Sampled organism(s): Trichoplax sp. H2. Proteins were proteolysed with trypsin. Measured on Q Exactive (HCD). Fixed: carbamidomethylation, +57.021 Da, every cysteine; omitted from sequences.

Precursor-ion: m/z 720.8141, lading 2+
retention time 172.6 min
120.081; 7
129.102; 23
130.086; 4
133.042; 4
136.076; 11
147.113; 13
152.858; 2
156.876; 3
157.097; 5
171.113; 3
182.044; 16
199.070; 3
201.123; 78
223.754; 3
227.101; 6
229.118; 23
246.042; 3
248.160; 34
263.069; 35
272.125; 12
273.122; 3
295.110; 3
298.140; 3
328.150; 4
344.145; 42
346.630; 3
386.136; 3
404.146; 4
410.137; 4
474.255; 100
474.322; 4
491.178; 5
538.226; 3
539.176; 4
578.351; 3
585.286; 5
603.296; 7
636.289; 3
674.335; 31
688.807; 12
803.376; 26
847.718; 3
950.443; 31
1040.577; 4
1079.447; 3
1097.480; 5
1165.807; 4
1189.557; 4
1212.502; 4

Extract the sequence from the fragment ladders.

The precursor's neutral mass is 1439.614 Da, given m/z 720.8141 and charge 2+.

y series, C-terminal residue first, counted from water plus a proton (19.018):
y1 147.113: +128.095 = K
y2 248.160: +101.047 = T
y4 474.255: +226.095 = a gap that could be E + P
y5 603.296: +129.041 = E
y6 674.335: +71.039 = A
y7 803.376: +129.041 = E
y8 950.443: +147.067 = F
y9 1097.480: +147.037 = M(+15.99)
y10 1212.502: +115.022 = D
Last y ion to MH+: 228.12 = a gap that could be D + L/I, or E + V

b ions: N-terminus first, starting mass one proton (1.007):
b2 229.118: +228.111 = a gap that could be D + L/I, or E + V, or M + P
b3 344.145: +115.027 = D
b4 491.178: +147.033 = M(+15.99)

The steps fix [gap 228.111]DM(ox)FEAE[gap 226.095]TK, where a mass stands for residues that they leave open.

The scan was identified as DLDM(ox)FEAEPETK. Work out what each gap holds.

- DL: calculated 228.111, observed 228.111
- PE: calculated 226.095, observed 226.095
Total: 1439.613 Da calculated, 1439.614 Da from the precursor.

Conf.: firm, 99%
What each peak is: 474.255 -> y_4+, 201.123 -> a_2+, 344.145 -> b_3+, 263.069 -> internal DM(ox), 248.160 -> y_2+, 950.443 -> y_8+, 674.335 -> y_6+, 803.376 -> y_7+, 229.118 -> b_2+, 129.102 -> y_1-H2O+, 147.113 -> y_1+, 120.081 -> F immonium, 603.296 -> y_5+, 227.101 -> internal EP, 491.178 -> b_4+, 1097.480 -> y_9+, 585.286 -> y_5-H2O+, 410.137 -> internal DM(ox)F, 130.086 -> y_1-NH3+, 328.150 -> internal PET, 539.176 -> internal DM(ox)FE, 1212.502 -> y_10+, 295.110 -> internal M(ox)F, 298.140 -> internal AEP